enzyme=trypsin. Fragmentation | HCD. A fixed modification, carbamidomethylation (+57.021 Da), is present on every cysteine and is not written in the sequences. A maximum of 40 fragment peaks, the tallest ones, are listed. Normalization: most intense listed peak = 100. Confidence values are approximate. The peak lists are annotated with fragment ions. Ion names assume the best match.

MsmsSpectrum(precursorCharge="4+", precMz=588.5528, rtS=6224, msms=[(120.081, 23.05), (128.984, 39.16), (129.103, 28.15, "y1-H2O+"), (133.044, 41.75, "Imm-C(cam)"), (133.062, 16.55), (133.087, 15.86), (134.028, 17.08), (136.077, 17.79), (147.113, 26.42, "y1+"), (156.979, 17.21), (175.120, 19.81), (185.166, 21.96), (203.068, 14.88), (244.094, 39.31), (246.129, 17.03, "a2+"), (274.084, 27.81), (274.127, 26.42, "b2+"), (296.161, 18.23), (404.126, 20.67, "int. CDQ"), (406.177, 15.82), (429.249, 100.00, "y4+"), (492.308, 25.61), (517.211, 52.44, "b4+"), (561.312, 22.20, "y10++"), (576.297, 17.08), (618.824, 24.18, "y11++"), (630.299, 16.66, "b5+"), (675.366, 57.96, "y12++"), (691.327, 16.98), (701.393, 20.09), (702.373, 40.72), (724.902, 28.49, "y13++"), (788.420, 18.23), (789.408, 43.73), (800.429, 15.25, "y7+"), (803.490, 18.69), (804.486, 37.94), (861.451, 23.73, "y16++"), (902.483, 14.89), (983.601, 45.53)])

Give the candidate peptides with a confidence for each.
ICDQISDAVLDAHLKQDPNAK 0.99

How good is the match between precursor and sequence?
m/z calculated: 588.5470. Resulting error: +9.9 ppm.

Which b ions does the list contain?
b2, b4 and b5.

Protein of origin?
S-adenosylmethionine synthase isoform type-1 (MAT1A, Q00266), residues 33 to 53.

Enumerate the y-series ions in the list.
y1, y4, y7, y10, y11, y12, y13 and y16.